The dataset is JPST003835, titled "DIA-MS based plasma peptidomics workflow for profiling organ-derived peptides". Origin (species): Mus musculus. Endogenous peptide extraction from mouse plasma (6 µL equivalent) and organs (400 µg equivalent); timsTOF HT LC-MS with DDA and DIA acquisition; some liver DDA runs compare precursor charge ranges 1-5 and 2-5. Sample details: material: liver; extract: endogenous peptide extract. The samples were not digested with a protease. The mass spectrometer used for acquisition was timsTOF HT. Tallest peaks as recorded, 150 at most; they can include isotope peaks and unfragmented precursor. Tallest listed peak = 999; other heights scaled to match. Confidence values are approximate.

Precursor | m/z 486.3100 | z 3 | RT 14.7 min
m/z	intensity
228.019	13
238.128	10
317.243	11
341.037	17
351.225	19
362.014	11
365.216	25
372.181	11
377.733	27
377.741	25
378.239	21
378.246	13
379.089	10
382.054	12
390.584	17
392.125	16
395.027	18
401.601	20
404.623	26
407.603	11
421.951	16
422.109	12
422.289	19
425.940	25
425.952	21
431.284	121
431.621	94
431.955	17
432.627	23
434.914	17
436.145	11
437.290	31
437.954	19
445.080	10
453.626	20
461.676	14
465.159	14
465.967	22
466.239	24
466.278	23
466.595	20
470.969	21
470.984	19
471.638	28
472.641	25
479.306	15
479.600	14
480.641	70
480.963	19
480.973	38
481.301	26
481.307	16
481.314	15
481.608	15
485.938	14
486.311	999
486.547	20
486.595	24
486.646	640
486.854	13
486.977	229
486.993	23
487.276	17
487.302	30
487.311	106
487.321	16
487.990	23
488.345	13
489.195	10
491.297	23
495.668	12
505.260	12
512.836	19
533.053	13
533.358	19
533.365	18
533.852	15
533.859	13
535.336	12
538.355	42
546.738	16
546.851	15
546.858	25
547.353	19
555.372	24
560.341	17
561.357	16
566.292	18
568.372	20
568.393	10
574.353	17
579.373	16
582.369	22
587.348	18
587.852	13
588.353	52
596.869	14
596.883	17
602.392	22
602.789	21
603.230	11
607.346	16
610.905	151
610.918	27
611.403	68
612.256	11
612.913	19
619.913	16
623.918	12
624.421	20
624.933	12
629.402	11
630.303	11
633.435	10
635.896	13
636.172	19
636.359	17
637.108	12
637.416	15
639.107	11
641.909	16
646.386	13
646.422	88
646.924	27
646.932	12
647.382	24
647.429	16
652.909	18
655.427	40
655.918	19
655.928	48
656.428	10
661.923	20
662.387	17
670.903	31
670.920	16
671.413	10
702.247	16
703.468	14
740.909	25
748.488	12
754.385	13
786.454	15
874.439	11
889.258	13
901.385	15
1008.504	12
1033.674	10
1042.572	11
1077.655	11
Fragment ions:
y3 +KAF 365.216
b7^2 377.741
b10^2 +PKI 546.851
b11^2 +K 610.905
b12^2 +A 646.422
y12-17^2 670.920
b4-18 422.289
b9-18^2 481.301
b11-17^2 602.392
b12-18^2 637.416
precursor-17^3 480.641
precursor^3 486.311
b7^2+i 378.239
b7^2+i 378.246
precursor-17^3+i 480.973
precursor-17^3+2i 481.307
precursor^3+i 486.646
precursor^3+2i 486.977
b10^2+i 547.353
b11^2+i 611.403
b12^2+i 646.924
b12^2+2i 647.429
Assignment: VARLSARPKIKAF
Match probability: 90%
Other candidates: none
Formula: C67H117N21O15
Theoretical neutral mass: 1455.9038 Da
Explained intensity: 50%
Cleavages seen: 4 of 12
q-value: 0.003
Stretches of unproven order: V1-R7, P8-I10